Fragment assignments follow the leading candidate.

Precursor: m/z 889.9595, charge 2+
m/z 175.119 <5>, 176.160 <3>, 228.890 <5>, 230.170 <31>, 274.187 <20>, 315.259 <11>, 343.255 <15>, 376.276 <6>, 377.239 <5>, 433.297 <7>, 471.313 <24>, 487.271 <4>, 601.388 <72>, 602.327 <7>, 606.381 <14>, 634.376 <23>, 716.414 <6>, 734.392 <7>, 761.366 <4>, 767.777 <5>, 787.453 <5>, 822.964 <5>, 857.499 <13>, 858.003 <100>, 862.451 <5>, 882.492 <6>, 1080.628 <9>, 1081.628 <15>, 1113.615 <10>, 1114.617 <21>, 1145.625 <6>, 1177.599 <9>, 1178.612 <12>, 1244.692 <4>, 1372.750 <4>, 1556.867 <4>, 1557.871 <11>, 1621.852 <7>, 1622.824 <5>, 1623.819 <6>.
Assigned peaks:
175.12	y1
274.19	y2
602.33	y5
377.24	b1
734.39	b4
862.45	b5
1177.60	b8
230.17	whole tag
1178.61	b8 isotope
Leading candidate: [TMT6plex]-FLEDQVTDVNDVR (confidence 90%)
Elemental formula: C74[13C]4H124N19[15N]O27 | Monoisotopic mass: 1777.9049 Da | Bonds covered: 6 of 12 | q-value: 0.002 | Precursor neutral mass: 1777.904 Da

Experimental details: This sample is of Lacticaseibacillus rhamnosus origin. For digestion, trypsin was used. The spectra were recorded with HCD fragmentation.